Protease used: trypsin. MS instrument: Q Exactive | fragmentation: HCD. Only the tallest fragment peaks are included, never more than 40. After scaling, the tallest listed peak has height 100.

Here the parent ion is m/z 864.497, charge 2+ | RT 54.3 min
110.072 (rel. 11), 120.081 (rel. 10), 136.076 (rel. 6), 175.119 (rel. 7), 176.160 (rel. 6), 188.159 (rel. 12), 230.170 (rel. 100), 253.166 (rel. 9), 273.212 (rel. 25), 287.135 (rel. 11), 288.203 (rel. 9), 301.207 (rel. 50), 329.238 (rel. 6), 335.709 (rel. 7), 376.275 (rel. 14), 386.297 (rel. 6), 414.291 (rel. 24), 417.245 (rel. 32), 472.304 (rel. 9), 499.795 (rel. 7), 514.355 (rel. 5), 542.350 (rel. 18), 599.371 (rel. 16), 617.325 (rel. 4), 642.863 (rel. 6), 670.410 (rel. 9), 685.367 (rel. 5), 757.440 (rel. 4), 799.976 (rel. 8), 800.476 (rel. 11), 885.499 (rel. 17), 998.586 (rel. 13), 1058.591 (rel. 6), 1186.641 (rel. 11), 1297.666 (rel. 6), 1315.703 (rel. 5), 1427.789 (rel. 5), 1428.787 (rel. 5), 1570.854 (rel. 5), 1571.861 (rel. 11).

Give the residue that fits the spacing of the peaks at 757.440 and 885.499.
gap=128.059; residue=glutamine (Q); residue mass=128.059

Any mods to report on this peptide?
Yes, it carries a TMT 6/10/11-plex tag on the N-terminus.

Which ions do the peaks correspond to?
| m/z | ion |
|---|---|
| 230.170 | tag ion |
| 301.207 | b1 |
| 417.245 | y3 |
| 273.212 | a1 |
| 414.291 | b2 |
| 542.350 | b3 |
| 885.499 | b7 |
| 599.371 | b4 |
| 998.586 | b8 |
| 1186.641 | y11 |
| 287.135 | y2-NH3 |
| 670.410 | b5 |
| 386.297 | a2 |
| 1058.591 | y9 |
| 1297.666 | y12-NH3 |
| 1428.787 | y13 13C |
| 514.355 | a3 |
| 1427.789 | y13 |
| 757.440 | b6 |
| 617.325 | y5 |

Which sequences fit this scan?
[+229.1629]-ALQGASQIIAEIRE, probability 99%

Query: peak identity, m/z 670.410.
The peak at m/z 670.410 comes from b5, that is, the first 5 residues (ALQGA), charge 1+.

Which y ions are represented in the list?
y3, y5, y9, y11 and y13.

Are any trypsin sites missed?
1 found, after R13.

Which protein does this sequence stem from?
Dynamin-1-like protein (Dnm1l, Q8K1M6), residues 719 to 732.